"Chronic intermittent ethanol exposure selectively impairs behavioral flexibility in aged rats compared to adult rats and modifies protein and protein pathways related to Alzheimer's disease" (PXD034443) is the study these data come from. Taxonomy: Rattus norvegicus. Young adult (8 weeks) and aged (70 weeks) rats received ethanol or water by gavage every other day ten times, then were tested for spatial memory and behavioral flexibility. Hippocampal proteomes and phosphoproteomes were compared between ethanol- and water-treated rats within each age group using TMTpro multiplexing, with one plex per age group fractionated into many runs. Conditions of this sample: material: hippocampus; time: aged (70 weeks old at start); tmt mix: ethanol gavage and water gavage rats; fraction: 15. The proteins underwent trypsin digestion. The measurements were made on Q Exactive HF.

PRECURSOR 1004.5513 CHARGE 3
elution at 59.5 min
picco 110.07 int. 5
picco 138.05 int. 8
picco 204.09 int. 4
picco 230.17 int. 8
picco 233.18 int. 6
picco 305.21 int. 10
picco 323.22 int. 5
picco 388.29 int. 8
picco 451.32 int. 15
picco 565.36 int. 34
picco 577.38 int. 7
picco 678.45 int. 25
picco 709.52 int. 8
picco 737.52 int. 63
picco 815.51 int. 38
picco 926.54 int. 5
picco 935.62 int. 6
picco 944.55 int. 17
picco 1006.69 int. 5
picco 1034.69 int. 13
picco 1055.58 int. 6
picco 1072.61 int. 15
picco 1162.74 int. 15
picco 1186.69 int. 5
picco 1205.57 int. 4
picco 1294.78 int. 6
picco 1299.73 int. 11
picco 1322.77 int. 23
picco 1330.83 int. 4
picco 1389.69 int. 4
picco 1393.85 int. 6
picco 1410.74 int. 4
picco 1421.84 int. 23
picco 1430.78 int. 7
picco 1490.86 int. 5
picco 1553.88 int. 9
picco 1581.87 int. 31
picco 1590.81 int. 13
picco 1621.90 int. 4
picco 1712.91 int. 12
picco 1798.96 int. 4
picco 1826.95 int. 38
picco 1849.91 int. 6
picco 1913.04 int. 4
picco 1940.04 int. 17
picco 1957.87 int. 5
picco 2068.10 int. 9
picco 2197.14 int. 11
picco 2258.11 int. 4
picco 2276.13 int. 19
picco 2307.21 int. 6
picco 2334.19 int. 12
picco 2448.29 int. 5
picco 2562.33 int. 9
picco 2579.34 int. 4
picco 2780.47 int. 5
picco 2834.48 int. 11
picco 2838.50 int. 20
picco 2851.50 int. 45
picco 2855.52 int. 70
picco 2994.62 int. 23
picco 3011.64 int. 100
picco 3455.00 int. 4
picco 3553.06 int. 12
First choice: (+304.21)-K(+304.21)PTVQC(+57.02)VC(+57.02)MNLQEHLNK(+304.21)
Estimated confidence: 0.99
Close rivals: none
Modifications: a TMTpro tag on the N-terminus, a TMTpro tag on K1, carbamidomethylation on C6, carbamidomethylation on C8 and a TMTpro tag on K17; Elemental formula: C111[13C]21H222N30[15N]6O36S3; Matched intensity: 66%; Cleavages seen: 15 of 16; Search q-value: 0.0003
Assignments: 451.32 (y1); 565.36 (y2); 678.45 (y3); 815.51 (y4); 944.55 (y5); 1072.61 (y6); 1299.73 (y8); 1430.78 (y9); 1590.81 (y10); 1849.91 (y12); 737.52 (b1); 935.62 (b3); 1034.69 (b4); 1162.74 (b5); 1322.77 (b6); 1421.84 (b7); 1581.87 (b8); 1712.91 (b9); 1826.95 (b10); 1940.04 (b11); 2068.10 (b12); 2197.14 (b13); 2334.19 (b14); 926.54 (y5-H2O); 1055.58 (y6-NH3); 2258.11 (y16-NH3); 709.52 (a1); 1006.69 (a4); 1294.78 (a6); 1393.85 (a7); 1553.88 (a8); 1798.96 (a10); 3011.64 (p); 110.07 (imm(H)); 305.21 (cleaved tag)